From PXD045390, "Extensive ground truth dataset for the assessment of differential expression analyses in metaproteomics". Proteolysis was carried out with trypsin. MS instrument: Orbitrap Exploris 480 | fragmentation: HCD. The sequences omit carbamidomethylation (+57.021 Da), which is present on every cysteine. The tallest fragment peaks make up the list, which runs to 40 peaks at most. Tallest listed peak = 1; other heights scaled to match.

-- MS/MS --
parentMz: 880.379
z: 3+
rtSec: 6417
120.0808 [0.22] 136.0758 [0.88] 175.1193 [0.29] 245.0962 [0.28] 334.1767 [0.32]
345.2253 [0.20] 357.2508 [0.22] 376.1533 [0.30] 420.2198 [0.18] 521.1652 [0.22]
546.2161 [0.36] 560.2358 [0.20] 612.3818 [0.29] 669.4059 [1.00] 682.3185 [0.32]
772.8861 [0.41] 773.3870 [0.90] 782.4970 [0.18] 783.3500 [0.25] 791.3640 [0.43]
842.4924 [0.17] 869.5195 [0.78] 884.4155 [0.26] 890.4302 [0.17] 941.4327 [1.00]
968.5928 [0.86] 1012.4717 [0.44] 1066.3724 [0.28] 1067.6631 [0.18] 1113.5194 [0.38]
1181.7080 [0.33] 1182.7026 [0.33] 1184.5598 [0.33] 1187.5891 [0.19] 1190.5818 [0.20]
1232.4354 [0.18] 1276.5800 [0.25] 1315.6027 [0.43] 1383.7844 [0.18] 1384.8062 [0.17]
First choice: CSEGSPEGFDPSLYTAGTTFDASSR
Assignment confidence: 0.90
Matched intensity: 35%
Backbone bonds with an ion: 10 of 24
Observed mass: 2638.115 Da
Cleavage: one end was not made by the enzyme
Annotation:
mz,ion
175.1193,y_1
420.2198,y_4
682.3185,y_6
884.4155,y_8
941.4327,y_9
1012.4717,y_10
1113.5194,y_11
1276.5800,y_12
521.1652,b_5
1066.3724,b_10
546.2161,internal-PEGFD
120.0808,immonium F
136.0758,immonium Y